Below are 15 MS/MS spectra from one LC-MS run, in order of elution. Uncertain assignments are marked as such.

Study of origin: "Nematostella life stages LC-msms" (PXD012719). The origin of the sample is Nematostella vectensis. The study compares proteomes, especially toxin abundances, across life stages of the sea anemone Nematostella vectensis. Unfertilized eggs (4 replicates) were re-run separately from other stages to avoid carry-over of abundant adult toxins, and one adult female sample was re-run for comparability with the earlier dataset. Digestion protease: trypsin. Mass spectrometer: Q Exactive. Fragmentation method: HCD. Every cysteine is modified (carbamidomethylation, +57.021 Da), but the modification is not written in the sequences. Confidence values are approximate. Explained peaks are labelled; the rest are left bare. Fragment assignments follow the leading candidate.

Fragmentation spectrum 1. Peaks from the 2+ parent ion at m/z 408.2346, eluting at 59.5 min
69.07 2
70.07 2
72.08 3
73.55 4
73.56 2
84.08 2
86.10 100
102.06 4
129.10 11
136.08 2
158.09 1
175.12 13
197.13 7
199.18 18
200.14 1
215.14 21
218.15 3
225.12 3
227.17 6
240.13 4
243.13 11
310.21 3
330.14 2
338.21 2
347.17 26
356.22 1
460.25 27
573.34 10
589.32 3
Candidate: none found

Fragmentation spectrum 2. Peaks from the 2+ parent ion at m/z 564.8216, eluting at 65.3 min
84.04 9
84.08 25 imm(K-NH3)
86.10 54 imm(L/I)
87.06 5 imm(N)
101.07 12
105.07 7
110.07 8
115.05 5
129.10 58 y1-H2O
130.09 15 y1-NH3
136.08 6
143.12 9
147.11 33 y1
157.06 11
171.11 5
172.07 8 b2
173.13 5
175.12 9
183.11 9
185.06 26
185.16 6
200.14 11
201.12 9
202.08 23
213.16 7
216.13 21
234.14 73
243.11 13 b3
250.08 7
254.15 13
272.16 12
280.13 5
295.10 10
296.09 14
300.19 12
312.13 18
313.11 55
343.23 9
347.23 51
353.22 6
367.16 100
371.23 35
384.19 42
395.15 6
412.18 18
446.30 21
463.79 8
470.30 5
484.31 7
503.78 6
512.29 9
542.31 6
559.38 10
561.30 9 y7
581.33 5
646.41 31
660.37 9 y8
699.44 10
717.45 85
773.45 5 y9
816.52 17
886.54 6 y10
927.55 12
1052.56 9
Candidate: GNALLVGVGGSGK [likely, 80%]; alternatively another sequence or form [unlikely, 20%]

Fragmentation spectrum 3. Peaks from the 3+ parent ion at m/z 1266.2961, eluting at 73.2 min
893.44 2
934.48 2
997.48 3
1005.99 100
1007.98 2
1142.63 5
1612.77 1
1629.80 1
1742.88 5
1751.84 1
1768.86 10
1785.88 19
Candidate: unassigned

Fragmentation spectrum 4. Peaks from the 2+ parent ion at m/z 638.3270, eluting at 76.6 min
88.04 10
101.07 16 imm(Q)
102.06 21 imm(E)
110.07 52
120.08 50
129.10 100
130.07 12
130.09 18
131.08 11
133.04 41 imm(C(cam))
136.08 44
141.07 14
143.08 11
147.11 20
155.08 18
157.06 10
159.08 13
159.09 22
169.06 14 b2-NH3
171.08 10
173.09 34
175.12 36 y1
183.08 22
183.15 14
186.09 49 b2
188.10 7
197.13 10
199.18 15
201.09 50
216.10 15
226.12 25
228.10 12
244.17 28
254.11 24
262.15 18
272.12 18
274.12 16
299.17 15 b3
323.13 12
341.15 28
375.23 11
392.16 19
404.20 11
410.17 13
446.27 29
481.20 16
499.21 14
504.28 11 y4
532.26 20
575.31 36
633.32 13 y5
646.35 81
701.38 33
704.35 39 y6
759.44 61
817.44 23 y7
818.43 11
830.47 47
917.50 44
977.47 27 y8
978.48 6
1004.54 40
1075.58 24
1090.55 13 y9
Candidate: GQLCIAESLER [probable, 90%]

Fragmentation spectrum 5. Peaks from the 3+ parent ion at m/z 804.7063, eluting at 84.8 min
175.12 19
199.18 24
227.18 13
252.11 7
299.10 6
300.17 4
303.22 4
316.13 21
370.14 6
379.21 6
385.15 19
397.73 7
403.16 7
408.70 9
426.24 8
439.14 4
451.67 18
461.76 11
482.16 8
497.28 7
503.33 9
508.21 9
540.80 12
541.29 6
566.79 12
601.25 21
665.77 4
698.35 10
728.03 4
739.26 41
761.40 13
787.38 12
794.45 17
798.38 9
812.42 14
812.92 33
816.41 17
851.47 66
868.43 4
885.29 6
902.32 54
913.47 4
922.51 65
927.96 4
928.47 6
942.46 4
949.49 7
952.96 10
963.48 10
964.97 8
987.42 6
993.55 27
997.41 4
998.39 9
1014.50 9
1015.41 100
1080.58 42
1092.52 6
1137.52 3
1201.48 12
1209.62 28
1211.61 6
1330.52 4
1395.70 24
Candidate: none found

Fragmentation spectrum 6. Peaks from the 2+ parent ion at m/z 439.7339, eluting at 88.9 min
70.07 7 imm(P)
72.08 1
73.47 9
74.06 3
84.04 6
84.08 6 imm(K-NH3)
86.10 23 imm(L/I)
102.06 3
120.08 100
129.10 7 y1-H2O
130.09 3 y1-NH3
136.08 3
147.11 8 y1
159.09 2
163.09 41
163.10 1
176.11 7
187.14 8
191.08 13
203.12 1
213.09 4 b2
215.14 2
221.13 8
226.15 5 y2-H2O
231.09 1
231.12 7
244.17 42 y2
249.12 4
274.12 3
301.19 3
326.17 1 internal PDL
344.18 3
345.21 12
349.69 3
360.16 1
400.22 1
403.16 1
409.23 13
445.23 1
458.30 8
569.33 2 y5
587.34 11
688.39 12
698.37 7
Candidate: DPPPDLPK [likely, 70%]; alternatively another sequence or form [unlikely, 30%]

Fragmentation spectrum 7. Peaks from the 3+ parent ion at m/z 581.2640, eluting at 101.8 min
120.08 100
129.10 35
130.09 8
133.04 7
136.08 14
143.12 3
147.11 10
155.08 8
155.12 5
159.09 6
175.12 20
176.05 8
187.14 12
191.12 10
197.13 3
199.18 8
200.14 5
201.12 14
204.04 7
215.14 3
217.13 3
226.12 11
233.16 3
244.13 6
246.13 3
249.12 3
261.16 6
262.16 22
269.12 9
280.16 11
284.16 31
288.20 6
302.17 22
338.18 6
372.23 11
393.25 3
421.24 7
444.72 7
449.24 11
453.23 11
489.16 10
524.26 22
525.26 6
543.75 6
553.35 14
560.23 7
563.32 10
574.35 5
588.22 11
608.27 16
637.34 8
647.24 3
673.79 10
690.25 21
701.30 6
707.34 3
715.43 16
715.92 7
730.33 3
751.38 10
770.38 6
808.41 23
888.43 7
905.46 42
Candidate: not identified

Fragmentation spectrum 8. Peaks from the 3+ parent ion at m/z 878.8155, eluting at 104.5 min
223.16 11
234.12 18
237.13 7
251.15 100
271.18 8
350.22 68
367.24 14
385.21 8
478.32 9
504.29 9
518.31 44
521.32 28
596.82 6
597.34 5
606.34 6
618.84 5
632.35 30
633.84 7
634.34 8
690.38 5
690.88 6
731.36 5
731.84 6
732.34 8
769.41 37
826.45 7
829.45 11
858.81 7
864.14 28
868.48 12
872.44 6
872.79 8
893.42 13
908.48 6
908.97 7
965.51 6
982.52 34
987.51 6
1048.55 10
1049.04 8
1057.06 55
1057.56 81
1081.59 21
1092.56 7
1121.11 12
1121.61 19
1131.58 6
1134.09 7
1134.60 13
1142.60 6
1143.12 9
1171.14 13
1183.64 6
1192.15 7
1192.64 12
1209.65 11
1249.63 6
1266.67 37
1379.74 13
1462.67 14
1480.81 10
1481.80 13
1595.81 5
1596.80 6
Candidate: no reliable match

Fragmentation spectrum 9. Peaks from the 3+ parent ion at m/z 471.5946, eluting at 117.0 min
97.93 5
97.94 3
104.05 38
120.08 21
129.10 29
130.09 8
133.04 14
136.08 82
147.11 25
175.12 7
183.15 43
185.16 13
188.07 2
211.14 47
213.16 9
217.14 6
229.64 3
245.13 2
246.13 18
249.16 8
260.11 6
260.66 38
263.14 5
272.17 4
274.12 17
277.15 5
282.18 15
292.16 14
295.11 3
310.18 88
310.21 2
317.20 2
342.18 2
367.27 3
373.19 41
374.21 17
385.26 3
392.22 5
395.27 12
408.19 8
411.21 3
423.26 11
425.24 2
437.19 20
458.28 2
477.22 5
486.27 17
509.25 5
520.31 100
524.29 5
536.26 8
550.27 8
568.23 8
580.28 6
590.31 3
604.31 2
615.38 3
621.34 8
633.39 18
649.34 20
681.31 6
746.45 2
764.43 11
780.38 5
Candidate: not identified

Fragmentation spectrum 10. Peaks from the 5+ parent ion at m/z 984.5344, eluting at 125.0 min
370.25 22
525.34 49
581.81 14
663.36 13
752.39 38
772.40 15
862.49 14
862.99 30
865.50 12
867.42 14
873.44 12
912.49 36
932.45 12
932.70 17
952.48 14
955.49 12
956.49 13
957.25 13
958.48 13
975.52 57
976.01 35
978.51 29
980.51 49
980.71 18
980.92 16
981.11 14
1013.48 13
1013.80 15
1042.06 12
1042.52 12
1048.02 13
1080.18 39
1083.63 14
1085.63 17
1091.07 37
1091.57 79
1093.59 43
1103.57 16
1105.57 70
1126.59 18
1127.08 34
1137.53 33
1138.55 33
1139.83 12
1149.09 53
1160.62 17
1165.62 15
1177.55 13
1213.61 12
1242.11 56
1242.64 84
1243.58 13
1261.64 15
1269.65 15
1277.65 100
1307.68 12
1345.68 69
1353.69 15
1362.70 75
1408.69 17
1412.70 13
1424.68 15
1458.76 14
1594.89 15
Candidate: no confident match

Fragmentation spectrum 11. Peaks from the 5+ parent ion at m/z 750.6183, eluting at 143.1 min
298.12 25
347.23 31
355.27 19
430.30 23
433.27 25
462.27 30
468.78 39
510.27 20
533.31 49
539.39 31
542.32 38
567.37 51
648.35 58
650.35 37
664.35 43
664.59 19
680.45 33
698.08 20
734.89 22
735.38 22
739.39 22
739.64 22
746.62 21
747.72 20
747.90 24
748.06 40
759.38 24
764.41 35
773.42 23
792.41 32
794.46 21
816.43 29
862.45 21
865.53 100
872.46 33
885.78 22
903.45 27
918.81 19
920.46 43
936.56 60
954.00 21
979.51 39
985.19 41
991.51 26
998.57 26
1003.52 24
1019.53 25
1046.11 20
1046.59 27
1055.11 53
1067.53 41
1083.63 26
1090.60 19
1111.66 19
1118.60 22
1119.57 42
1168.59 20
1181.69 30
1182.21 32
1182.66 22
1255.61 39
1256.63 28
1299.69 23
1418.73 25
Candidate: no peptide assigned

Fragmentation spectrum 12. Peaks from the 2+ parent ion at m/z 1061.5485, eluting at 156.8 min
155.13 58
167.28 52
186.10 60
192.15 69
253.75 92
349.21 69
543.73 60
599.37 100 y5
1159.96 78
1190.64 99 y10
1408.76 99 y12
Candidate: QESNAALAFLAMEFPELIK [possible, 60%]; alternatively another sequence or form [possible, 40%]

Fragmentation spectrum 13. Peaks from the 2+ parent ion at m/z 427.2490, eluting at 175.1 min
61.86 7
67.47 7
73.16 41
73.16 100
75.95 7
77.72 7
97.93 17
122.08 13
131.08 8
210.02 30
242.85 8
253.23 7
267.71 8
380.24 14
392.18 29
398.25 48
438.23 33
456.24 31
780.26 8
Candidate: no peptide assigned

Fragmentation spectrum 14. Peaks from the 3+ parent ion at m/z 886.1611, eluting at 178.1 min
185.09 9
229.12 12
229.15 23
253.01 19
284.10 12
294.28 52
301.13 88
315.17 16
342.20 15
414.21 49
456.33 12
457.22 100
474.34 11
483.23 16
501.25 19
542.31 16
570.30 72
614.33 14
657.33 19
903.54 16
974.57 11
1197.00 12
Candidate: no confident match

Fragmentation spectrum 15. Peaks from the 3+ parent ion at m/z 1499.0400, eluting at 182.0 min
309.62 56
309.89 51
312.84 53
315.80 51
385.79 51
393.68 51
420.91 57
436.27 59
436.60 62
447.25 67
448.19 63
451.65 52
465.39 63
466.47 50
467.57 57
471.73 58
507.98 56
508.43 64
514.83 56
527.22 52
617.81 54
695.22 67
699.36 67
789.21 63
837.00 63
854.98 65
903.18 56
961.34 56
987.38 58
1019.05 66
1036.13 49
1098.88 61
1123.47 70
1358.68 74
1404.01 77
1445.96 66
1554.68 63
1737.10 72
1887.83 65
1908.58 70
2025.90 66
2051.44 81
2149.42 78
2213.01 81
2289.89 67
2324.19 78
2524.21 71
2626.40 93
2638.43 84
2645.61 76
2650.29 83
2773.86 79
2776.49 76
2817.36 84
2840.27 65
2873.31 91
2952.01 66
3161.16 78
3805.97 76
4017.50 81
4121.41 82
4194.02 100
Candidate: unassigned